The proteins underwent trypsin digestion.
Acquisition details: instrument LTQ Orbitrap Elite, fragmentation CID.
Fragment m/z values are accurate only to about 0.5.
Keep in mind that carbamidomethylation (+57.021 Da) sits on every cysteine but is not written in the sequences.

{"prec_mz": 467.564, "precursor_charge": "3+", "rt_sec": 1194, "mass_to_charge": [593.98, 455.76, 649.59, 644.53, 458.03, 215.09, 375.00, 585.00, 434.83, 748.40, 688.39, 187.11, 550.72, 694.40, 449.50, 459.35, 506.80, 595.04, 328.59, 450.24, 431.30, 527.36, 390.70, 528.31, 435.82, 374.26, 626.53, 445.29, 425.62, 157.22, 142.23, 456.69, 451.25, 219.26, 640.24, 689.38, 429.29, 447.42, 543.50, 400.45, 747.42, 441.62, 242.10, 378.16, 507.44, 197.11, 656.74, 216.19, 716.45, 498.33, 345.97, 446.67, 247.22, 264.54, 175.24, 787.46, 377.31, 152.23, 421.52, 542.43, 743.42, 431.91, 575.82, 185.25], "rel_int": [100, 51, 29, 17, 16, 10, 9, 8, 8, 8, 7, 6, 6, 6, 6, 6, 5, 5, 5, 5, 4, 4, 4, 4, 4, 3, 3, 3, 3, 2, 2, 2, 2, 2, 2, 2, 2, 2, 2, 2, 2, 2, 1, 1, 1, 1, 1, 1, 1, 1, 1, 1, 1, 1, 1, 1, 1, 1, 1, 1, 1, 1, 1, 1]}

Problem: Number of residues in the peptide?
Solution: It contains 14 residues.

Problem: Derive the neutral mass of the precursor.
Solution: 1399.670 Da, found by subtracting 1.00728 from the m/z and multiplying the difference by 3.

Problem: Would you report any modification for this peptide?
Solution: No modification to report.

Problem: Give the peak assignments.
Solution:
mz,ion
593.98,y12 2+
644.53,y13 2+
458.03,y9 2+
215.09,b2
585.00,y12-H2O 2+ or y5
187.11,a2
506.80,y10 2+

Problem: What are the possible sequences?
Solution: LTSSPTAASSGEHR, 0.99

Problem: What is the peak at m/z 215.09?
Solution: m/z 215.09, ion b2, the first 2 residues (LT), charge 1+.